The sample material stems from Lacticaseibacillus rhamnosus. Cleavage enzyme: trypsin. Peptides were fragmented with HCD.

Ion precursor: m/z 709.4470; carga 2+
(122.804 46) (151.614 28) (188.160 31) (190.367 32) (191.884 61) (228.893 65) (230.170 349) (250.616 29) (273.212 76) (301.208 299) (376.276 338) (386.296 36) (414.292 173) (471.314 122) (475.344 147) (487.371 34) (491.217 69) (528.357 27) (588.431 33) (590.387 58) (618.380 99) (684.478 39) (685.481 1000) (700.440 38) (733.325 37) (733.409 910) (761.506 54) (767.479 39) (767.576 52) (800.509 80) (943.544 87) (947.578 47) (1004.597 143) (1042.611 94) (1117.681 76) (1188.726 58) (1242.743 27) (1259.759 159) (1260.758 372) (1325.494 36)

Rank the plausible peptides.
[TMT6plex]-ALGFDPLVK[TMT6plex] (99%)

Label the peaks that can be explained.
685.481: y4 | 733.409: b5 | 230.170: intact tag | 376.276: y1 | 301.208: b1 | 414.292: b2 | 475.344: y2 | 1004.597: y7 | 471.314: b3 | 618.380: b4 | 1042.611: b8 | 943.544: b7 | 800.509: y5 | 273.212: a1 | 1117.681: y8 | 590.387: a4 | 947.578: y6 | 700.440: precursor-H2O^2 | 386.296: a2 | 588.431: y3

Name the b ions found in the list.
b1, b2, b3, b4, b5, b7 and b8.

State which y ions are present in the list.
y1, y2, y3, y4, y5, y6, y7 and y8.